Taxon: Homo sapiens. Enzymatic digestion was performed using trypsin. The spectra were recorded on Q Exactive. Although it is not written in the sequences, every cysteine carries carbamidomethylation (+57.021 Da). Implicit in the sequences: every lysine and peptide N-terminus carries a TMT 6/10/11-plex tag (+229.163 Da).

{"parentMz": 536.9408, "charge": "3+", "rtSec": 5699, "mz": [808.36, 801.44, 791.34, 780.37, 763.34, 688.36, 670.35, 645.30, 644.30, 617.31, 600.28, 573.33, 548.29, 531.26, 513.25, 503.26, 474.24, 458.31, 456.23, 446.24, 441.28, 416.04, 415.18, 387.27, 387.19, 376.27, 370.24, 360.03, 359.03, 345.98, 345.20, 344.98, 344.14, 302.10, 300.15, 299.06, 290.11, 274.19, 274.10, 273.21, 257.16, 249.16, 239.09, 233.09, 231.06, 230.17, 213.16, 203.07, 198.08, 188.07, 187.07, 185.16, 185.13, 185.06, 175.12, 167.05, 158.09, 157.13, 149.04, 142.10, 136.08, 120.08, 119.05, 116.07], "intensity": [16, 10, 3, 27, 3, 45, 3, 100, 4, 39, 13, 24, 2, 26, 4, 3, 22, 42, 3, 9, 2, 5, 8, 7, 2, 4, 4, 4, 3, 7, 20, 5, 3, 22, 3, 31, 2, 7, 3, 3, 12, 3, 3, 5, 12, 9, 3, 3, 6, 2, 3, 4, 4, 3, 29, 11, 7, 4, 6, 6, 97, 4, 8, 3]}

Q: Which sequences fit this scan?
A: DEGNYLDDALVR, 99%

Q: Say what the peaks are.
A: immonium Y 136.08 | int AL-CO 157.13 | y1-NH3 158.09 | y1 175.12 | int AL 185.13 | int LV-CO 185.16 | int EG 187.07 | int DD-CO 203.07 | int LV 213.16 | tag ion 230.17 | int DD 231.06 | y2-NH3 257.16 | y2 274.19 | int DAL 300.15 | int DDA 302.10 | int LDD 344.14 | b1 345.20 | y3-NH3 370.24 | y3 387.27 | int LDDA 415.18 | y4-NH3 441.28 | a2 446.24 | b2-H2O 456.23 | y4 458.31 | b2 474.24 | a3 503.26 | b3-H2O 513.25 | b3 531.26 | y5 573.33 | a4 617.31 | b4 645.30 | y6-H2O 670.35 | y6 688.36 | a5 780.37 | b5-NH3 791.34 | y7 801.44 | b5 808.36